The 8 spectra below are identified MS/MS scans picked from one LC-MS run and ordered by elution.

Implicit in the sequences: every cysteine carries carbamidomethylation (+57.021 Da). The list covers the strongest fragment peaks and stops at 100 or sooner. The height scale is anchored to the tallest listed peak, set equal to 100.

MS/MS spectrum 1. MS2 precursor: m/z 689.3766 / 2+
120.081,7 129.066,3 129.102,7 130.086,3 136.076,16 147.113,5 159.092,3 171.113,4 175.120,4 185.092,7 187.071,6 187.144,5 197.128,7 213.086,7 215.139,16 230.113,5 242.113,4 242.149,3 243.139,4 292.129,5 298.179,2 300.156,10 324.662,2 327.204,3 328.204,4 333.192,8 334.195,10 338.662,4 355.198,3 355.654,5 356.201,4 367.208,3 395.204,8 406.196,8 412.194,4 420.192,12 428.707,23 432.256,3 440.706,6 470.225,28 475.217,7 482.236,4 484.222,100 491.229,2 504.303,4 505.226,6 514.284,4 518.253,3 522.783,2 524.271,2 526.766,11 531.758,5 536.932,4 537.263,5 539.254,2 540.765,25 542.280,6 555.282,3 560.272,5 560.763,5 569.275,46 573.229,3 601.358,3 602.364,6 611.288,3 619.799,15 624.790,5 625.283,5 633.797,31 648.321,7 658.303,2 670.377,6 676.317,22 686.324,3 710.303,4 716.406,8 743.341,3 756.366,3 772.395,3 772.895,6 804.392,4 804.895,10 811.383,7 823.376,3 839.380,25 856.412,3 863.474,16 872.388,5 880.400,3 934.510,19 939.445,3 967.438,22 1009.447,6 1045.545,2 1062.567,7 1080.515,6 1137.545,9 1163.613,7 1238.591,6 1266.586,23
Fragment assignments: 175.12 (y1), 432.26 (y4), 602.36 (y6), 716.41 (y7), 863.47 (y8), 934.51 (y9), 1062.57 (y10), 1163.61 (y11), 215.14 (b2), 1045.55 (y10-NH3), 522.78 (y10-H2O++), 197.13 (b2-H2O), 298.18 (b3-H2O), 187.14 (a2), 120.08 (imm(F))
Sequence: ITTQAFNGLSGLR [fairly confident]
Modified residues: none; Theoretical neutral mass: 1376.7412 Da; Bond coverage: 8 of 12; Precursor neutral mass: 1376.739 Da

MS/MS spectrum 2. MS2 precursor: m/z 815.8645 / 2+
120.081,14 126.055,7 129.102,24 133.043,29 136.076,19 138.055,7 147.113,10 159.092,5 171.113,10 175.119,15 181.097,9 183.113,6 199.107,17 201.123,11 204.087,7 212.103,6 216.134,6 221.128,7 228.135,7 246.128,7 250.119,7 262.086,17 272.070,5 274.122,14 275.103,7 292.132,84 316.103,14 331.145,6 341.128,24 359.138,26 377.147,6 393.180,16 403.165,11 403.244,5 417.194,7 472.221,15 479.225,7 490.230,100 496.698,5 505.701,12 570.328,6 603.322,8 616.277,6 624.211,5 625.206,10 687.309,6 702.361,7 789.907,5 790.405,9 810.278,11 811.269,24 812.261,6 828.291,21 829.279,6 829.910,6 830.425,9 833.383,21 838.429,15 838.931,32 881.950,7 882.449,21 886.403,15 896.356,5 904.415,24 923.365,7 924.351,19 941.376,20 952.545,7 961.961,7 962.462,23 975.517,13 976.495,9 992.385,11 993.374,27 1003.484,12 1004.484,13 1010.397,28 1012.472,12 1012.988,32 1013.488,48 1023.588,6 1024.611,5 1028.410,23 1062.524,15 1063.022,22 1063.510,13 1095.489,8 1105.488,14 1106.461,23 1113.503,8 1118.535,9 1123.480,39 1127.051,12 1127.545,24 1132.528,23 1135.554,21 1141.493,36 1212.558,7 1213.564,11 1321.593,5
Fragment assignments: 292.13 (y2), 393.18 (y3), 490.23 (y4), 603.32 (y5), 828.29 (b7), 941.38 (b8), 1028.41 (b9), 1141.49 (b10), 274.12 (y2-H2O), 472.22 (y4-H2O), 212.10 (b2-H2O), 625.21 (b5-NH3), 810.28 (b7-H2O), 811.27 (b7-NH3), 923.37 (b8-H2O), 924.35 (b8-NH3), 1010.40 (b9-H2O), 505.70 (b9-H2O++), 1123.48 (b10-H2O), 1321.59 (b12-H2O), 1113.50 (a10), 341.13 (internal PTC-H2O), 359.14 (internal PTC), 133.04 (imm(C(cam)))
Sequence: QTCHDGEISLPTCI [fairly confident]
Modified residues: only the fixed ones; Theoretical neutral mass: 1629.7127 Da; Bond coverage: 6 of 13; Precursor neutral mass: 1629.714 Da

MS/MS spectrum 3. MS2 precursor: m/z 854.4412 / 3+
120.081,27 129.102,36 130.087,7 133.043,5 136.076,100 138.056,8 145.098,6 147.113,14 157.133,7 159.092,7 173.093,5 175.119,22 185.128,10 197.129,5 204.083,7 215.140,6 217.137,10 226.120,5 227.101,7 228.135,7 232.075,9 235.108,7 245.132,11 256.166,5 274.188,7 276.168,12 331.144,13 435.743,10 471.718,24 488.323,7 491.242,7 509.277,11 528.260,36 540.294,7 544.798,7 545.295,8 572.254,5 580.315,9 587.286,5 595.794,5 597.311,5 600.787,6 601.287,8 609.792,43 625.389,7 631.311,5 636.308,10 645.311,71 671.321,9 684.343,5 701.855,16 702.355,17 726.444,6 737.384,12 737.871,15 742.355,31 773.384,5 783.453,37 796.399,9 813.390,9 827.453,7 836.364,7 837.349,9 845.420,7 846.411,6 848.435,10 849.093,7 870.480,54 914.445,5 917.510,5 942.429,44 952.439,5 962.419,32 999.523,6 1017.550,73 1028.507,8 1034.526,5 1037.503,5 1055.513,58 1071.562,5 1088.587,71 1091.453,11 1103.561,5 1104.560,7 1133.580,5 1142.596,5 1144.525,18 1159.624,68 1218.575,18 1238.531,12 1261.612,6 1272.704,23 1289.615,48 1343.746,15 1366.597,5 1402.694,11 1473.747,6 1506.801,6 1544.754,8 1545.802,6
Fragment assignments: 175.12 (y1), 274.19 (y2), 488.32 (y4), 783.45 (y7), 870.48 (y8), 435.74 (y8++), 1017.55 (y9), 509.28 (y9++), 1088.59 (y10), 544.80 (y10++), 1159.62 (y11), 580.32 (y11++), 1272.70 (y12), 1343.75 (y13), 1506.80 (y14), 540.29 (b5), 597.31 (b6), 684.34 (b7), 813.39 (b8), 942.43 (b9), 471.72 (b9++), 1055.51 (b10), 528.26 (b10++), 1218.58 (b11), 609.79 (b11++), 1289.62 (b12), 645.31 (b12++), 1402.69 (b13), 701.86 (b13++), 1473.75 (b14), 1037.50 (b20++), 1071.56 (y10-NH3), 1142.60 (y11-NH3), 600.79 (b11-H2O++), 636.31 (b12-H2O++), 1028.51 (b20-H2O++), 1261.61 (a12), 848.44 (prec-H2O+++), 157.13 (internal AL-CO), 185.13 (internal AL), 197.13 (internal TI-H2O), 215.14 (internal TI), 226.12 (internal PQ), 235.11 (internal YA), 256.17 (internal ALA), 120.08 (imm(F)), 136.08 (imm(Y)), 601.29 (b11-H2O++ isotope), 702.36 (b13++ isotope)
Sequence: RSPQAGSEELYALAAFSGTHTIVR [confident]
Modified residues: none; Theoretical neutral mass: 2560.3034 Da; Bond coverage: 16 of 23; Precursor neutral mass: 2560.302 Da

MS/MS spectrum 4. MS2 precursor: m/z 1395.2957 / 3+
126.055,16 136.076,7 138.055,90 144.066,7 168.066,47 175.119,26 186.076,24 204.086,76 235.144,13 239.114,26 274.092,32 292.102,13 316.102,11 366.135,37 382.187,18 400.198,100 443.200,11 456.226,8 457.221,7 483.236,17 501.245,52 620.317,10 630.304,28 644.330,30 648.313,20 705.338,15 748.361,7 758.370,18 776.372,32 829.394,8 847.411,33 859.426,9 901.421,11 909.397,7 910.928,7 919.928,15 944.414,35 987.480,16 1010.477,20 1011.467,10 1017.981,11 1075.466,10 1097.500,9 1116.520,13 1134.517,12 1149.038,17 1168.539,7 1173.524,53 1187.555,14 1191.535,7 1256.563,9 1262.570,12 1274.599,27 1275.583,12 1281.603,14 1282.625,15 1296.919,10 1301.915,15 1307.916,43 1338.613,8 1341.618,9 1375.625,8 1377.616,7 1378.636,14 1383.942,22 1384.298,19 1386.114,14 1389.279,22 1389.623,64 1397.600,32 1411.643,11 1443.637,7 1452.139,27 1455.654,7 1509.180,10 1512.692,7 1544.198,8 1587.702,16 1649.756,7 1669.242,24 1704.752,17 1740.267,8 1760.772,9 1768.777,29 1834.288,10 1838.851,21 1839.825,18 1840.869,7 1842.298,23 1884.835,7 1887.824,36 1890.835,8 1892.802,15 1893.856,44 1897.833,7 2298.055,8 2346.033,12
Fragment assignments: 175.12 (y1), 644.33 (y4), 758.37 (y5), 859.43 (y6), 987.48 (y7), 1116.52 (y8), 1187.56 (y9), 1274.60 (y10), 1411.64 (y11), 1512.69 (y12), 1887.82 (y16), 944.41 (y16++), 1075.47 (y18++), 2346.03 (y20), 1173.52 (y20++), 1452.14 (y25++), 1544.20 (y27++), 1587.70 (y28++), 1669.24 (y29++), 1704.75 (y30++), 1740.27 (y31++), 1768.78 (y32++), 1842.30 (y33++), 1307.92 (y35+++), 400.20 (b3), 501.25 (b4), 648.31 (b5), 705.34 (b6), 776.37 (b7), 847.41 (b8), 1010.48 (b9), 1097.50 (b10), 1168.54 (b11), 1281.60 (b12), 1838.85 (b17), 919.93 (b17++), 1017.98 (b19++), 1149.04 (b21++), 1256.56 (b24++), 1455.65 (b27++), 1386.11 (y24-NH3++), 1443.64 (y25-NH3++), 382.19 (b3-H2O), 483.24 (b4-H2O), 630.30 (b5-H2O), 829.39 (b8-H2O), 1378.64 (b13-H2O), 910.93 (b17-H2O++), 235.14 (a2), 620.32 (a5), 1389.28 (prec-H2O+++), 1389.62 (prec-NH3+++), 239.11 (internal HT), 443.20 (internal HTFG), 136.08 (imm(Y))
Sequence: YVHTFGAAYSAIDGNRDPVFDAGSCTHSAEQTNPWWR [confident]
Modified residues: only the fixed ones; Theoretical neutral mass: 4182.8667 Da; Bond coverage: 25 of 36; Precursor neutral mass: 4182.865 Da

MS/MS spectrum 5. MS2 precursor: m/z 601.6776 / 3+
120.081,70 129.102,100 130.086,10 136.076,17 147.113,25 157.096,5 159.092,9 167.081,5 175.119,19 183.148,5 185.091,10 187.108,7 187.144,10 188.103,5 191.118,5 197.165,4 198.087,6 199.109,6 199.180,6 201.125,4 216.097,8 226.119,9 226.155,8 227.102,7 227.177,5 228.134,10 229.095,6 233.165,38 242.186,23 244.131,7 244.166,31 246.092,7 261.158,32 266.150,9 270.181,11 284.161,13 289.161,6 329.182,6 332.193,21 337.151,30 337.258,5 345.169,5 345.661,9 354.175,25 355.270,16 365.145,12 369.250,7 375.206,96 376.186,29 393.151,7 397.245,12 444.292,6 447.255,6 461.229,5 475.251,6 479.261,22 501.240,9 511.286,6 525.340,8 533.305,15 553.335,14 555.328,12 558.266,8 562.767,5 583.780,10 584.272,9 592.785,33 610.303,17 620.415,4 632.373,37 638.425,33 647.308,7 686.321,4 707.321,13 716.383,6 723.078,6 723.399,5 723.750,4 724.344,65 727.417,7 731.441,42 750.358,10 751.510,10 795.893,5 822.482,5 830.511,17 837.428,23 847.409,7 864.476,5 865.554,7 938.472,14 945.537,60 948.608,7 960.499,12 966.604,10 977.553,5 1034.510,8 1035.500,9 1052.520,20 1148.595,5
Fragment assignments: 147.11 (y1), 261.16 (y2), 332.19 (y3), 479.26 (y4), 610.30 (y5), 724.34 (y6), 837.43 (y7), 938.47 (y8), 1052.52 (y9), 242.19 (b2), 355.27 (b3), 270.18 (b5++), 638.43 (b6), 751.51 (b7), 865.55 (b8), 966.60 (b9), 129.10 (y1-H2O), 130.09 (y1-NH3), 244.13 (y2-NH3), 707.32 (y6-NH3), 461.23 (y8-NH3++), 1034.51 (y9-H2O), 1035.50 (y9-NH3), 337.26 (b3-H2O), 620.42 (b6-H2O), 727.42 (b13-H2O++), 266.15 (internal PSV-H2O), 284.16 (internal PSV), 329.18 (internal INT), 397.25 (internal LPSV), 511.29 (internal PSVIN), 120.08 (imm(F))
Sequence: LKLPSVINTLNMFANK [confident]
Modified residues: none; Theoretical neutral mass: 1802.0124 Da; Bond coverage: 13 of 15; Precursor neutral mass: 1802.011 Da

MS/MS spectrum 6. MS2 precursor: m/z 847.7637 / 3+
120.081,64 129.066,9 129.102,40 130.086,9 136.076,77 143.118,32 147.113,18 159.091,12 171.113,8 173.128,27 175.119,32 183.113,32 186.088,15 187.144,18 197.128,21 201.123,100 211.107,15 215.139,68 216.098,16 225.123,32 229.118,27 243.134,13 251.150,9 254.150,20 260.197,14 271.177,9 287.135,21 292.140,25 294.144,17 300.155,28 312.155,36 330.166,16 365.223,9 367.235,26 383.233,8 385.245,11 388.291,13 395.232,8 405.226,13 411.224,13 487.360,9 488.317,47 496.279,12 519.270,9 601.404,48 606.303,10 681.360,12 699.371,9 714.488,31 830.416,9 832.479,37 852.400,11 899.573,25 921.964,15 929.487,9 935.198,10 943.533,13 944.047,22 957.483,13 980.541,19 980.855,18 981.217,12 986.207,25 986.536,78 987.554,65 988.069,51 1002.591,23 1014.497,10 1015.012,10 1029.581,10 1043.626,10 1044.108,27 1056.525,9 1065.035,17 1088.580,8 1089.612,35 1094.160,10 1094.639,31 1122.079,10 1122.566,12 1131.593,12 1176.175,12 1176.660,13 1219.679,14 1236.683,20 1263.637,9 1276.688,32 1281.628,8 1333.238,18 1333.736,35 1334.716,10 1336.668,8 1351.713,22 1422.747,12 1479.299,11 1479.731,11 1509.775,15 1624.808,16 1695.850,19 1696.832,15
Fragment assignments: 147.11 (y1), 260.20 (y2), 388.29 (y3), 487.36 (y4), 832.48 (y7), 1002.59 (y9), 1089.61 (y10), 1236.68 (y11), 1351.71 (y12), 1422.75 (y13), 1509.78 (y14), 1624.81 (y15), 1695.85 (y16), 921.96 (y17++), 957.48 (y18++), 1014.50 (y19++), 1065.04 (y20++), 243.13 (b2), 300.16 (b3), 699.37 (b7), 129.10 (y1-H2O), 130.09 (y1-NH3), 225.12 (b2-H2O), 395.23 (b4-H2O), 496.28 (b5-H2O), 681.36 (b7-H2O), 215.14 (a2), 287.14 (internal TNA), 312.16 (internal ISE-H2O), 330.17 (internal ISE), 385.25 (internal LGIT), 120.08 (imm(F))
Sequence: ELGITNAFADSADFSGISEEVKLK [confident]
Modified residues: none; Theoretical neutral mass: 2540.2646 Da; Bond coverage: 19 of 23; Precursor neutral mass: 2540.269 Da

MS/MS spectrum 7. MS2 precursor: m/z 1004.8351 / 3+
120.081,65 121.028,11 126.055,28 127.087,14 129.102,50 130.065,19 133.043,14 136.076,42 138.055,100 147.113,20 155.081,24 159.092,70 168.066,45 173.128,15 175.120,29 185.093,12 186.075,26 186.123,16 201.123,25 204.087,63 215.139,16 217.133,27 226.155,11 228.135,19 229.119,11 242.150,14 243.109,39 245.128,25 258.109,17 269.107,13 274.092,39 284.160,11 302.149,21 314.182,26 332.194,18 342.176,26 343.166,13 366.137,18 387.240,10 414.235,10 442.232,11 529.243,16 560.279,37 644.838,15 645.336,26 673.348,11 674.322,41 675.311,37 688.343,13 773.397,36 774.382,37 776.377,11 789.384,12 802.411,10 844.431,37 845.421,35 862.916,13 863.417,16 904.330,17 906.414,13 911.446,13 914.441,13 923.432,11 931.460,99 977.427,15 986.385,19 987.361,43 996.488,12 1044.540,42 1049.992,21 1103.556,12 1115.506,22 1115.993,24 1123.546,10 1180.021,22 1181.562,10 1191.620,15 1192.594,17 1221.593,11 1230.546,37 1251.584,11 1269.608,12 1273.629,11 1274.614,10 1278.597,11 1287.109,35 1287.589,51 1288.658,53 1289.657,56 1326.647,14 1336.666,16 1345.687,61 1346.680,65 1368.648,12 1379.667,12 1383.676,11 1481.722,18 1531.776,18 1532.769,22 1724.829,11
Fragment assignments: 175.12 (y1), 560.28 (y5), 674.32 (y6), 773.40 (y7), 844.43 (y8), 931.46 (y9), 1044.54 (y10), 1191.62 (y11), 1288.66 (y12), 644.84 (y12++), 1345.69 (y13), 673.35 (y13++), 1531.78 (y14), 243.11 (b3), 342.18 (b4), 923.43 (b9), 1368.65 (b13), 1481.72 (b14), 1724.83 (b16), 862.92 (b16++), 911.45 (b17++), 914.44 (y9-NH3), 529.24 (b6-NH3), 776.38 (b8-H2O), 906.41 (b9-NH3), 314.18 (a4), 302.15 (internal GPF), 120.08 (imm(F)), 159.09 (imm(W)), 863.42 (b16++ isotope), 1289.66 (y12 isotope), 1346.68 (y13 isotope), 1532.77 (y14 isotope)
Sequence: AGNVGFTFEKETSLWGPFLSAVNGEQAR [confident]
Modified residues: none; Theoretical neutral mass: 3011.4777 Da; Bond coverage: 15 of 27; Precursor neutral mass: 3011.483 Da

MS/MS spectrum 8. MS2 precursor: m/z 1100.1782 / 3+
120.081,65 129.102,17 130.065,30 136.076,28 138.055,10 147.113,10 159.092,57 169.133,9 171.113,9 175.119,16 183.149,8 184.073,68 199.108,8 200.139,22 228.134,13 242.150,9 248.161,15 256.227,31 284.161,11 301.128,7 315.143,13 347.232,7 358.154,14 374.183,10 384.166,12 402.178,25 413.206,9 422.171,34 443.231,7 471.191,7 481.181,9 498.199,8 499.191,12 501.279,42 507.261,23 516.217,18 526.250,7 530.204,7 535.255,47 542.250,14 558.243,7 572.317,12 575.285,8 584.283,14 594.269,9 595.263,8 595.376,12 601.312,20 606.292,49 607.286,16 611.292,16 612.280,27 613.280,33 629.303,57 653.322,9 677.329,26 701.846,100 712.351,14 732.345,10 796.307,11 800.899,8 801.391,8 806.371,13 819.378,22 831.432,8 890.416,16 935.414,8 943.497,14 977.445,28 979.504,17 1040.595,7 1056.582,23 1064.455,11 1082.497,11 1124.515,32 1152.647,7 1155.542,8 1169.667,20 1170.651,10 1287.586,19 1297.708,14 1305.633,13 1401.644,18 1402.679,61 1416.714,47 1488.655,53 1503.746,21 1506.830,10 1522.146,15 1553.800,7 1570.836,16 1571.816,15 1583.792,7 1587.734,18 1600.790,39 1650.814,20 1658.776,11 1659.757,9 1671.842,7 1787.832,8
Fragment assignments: 147.11 (y1), 248.16 (y2), 347.23 (y3), 979.50 (y9), 1305.63 (y12), 653.32 (y12++), 1402.68 (y13), 701.85 (y13++), 1503.75 (y14), 1600.79 (y15), 800.90 (y15++), 1671.84 (y16), 422.17 (b3), 535.26 (b4), 606.29 (b5), 677.33 (b6), 806.37 (b7), 935.41 (b8), 1064.46 (b9), 129.10 (y1-H2O), 507.26 (a4), 120.08 (imm(F)), 136.08 (imm(Y)), 159.09 (imm(W))
Sequence: [Gln->pyro-Glu]-QYFIAAEEEVWDYAPTPPNDGEADLFVTK [confident]
Modified residues: cyclisation to pyroglutamate on the N-terminus; Theoretical neutral mass: 3297.5030 Da; Bond coverage: 16 of 28; Precursor neutral mass: 3297.513 Da

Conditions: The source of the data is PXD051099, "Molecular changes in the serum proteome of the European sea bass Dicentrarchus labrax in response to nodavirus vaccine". The sample originates from Dicentrarchus labrax. Serum proteins run briefly into SDS-PAGE, excised as a single band, trypsin digested; peptides separated by reverse-phase nanoLC (Vanquish Neo) and analysed label-free on an Orbitrap Exploris 480. The sample: material: blood serum. Proteolysis was carried out with trypsin. Instrument of acquisition: Orbitrap Exploris 480.